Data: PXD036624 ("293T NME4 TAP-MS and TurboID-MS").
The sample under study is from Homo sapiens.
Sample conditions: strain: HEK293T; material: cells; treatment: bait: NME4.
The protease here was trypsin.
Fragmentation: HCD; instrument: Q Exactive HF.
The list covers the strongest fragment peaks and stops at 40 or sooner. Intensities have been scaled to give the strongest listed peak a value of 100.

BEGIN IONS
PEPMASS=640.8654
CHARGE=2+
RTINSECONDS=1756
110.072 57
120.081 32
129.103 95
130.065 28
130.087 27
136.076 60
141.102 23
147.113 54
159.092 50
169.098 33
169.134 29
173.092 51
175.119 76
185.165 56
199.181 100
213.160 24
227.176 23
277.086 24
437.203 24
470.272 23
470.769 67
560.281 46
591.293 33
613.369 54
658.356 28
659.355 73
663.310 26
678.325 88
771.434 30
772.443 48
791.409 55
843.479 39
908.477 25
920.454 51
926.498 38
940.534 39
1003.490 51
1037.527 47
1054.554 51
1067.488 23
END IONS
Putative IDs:
1. ILQD[Dehydrated]GGLQVVEK, probability 0.25
2. ILQDGGLQVVE[Dehydrated]K, probability 0.10
Assigned peaks (first sequence): 129.103 (y1-H2O), 130.087 (y1-NH3), 147.113 (y1), 199.181 (a2), 227.176 (b2), 908.477 (y9-H2O), 926.498 (y9), 1037.527 (y10-NH3), 1054.554 (y10)